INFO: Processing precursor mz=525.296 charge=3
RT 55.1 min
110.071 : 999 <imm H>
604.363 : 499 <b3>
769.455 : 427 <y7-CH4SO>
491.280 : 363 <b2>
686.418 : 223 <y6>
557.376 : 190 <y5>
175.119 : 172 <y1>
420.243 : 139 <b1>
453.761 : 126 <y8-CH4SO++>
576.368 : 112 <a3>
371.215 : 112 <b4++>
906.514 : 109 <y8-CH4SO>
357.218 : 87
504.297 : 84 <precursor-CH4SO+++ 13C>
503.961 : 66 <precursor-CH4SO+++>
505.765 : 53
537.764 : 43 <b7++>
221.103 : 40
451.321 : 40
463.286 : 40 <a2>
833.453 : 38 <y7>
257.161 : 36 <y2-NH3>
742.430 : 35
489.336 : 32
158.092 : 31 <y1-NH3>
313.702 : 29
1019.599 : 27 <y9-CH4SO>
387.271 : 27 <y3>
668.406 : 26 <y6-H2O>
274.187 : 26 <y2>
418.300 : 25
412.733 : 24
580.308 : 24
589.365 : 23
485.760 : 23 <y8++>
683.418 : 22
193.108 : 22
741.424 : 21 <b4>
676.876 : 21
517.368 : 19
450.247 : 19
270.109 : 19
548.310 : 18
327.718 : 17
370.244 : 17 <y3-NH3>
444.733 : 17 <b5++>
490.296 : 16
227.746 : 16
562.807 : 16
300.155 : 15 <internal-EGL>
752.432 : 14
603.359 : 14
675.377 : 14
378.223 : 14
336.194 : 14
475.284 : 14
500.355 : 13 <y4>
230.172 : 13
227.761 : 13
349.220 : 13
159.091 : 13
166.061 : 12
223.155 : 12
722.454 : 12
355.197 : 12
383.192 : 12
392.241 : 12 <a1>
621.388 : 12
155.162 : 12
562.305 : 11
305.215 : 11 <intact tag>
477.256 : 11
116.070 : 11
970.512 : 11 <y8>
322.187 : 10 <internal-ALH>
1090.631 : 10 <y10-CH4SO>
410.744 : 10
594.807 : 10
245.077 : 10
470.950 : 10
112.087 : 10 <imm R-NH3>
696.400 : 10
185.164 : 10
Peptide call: [+304.2071]-DALHM[+15.9949]EGLIVR [99%]
PTMs: a TMTpro tag on the N-terminus and oxidation on M5
Calculated mass: 1572.8619 Da
Bond coverage: 10 of 10
Taxon: Homo sapiens
Observed mass: 1572.866 Da
Residues the ladder does not order: none

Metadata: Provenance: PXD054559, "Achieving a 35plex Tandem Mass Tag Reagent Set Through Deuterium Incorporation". The sample under study is from Homo sapiens. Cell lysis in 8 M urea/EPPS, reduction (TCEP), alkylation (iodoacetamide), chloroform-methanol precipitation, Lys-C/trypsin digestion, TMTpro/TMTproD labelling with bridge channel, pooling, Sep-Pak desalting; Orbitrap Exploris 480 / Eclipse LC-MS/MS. Digestion of the proteins employed trypsin. These are HCD spectra.